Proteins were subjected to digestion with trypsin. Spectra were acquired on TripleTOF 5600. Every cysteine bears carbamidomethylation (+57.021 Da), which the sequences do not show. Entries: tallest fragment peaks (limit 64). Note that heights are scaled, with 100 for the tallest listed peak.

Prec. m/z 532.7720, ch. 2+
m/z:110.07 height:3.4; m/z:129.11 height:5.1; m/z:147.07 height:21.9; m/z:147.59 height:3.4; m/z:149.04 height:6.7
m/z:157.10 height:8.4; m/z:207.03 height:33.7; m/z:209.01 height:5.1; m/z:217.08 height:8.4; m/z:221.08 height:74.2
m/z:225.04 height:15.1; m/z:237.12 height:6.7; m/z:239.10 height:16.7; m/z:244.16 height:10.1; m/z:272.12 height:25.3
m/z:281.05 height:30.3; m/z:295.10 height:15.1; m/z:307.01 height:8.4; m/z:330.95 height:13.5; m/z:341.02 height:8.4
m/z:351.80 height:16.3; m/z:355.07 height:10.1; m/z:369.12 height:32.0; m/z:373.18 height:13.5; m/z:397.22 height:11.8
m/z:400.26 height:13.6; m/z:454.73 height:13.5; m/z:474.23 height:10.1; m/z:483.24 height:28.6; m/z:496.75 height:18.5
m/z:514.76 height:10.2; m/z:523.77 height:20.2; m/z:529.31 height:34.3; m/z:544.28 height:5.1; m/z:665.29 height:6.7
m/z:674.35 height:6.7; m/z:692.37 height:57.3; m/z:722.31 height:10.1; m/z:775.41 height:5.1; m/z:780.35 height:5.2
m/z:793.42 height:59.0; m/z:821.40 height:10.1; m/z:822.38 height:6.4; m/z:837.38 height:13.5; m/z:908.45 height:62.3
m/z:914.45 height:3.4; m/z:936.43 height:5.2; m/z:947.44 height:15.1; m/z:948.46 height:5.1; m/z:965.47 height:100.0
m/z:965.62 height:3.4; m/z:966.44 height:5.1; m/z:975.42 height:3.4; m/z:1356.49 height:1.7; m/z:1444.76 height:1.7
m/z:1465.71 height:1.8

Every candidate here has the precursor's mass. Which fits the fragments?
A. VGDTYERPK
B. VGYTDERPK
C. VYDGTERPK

Choose A, VGDTYERPK. Match counts for b and y ions: 12 for A, 8 for B and 5 for C.

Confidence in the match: 99%
Annotated peaks: y2 = 244.16, y3 = 400.26, y4 = 529.31, y5 = 692.37, y6 = 793.42, y6^2 = 397.22, y7 = 908.45, y7^2 = 454.73, y8 = 965.47, b2 = 157.10, b3 = 272.12, b4 = 373.18, y6-H2O = 775.41, y8-H2O^2 = 474.23, p-H2O^2 = 523.77